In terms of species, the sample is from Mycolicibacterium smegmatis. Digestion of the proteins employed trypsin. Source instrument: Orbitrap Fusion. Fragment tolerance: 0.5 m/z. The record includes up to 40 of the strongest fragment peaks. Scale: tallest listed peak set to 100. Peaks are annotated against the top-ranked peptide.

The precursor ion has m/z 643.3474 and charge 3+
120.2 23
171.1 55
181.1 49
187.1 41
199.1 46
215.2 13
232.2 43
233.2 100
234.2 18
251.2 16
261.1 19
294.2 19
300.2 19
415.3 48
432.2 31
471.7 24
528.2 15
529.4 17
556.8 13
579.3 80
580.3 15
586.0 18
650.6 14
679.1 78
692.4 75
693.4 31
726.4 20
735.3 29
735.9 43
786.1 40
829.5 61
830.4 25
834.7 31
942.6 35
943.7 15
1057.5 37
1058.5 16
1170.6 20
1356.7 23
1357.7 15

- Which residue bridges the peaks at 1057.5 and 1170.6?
  Peak-to-peak difference 113.1; matches leucine or isoleucine (L/I), residue mass 113.1.

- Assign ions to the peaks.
  y2 at 232.2, y3++ at 181.1, y4 at 432.2, y5 at 579.3, y6 at 692.4, y7 at 829.5, y8 at 942.6, y8++ at 471.7, y9 at 1057.5, y9++ at 529.4, y10 at 1170.6, y10++ at 586.0, y11++ at 650.6, y12 at 1356.7, y12++ at 679.1, y13++ at 735.9, y14++ at 786.1, y15++ at 834.7, y15+++ at 556.8, b2 at 261.1, y2-NH3 at 215.2, y13-H2O++ at 726.4, a2 at 233.2, y5 iso1 at 580.3, y6 iso1 at 693.4, y7 iso1 at 830.4, y8 iso1 at 943.7, y9 iso1 at 1058.5, y12 iso1 at 1357.7

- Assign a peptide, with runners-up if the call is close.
  FLPTLGELDLHLFAEGR
ID confidence: 99%

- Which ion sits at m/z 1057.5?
  The ion at m/z 1057.5 is y9, corresponding to the last 9 residues (DLHLFAEGR), charge 1+.

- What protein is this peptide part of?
  1,4-alpha-glucan branching enzyme GlgB (glgB, A0R1Y4), residues 111 to 127.

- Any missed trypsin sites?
  Count: 0.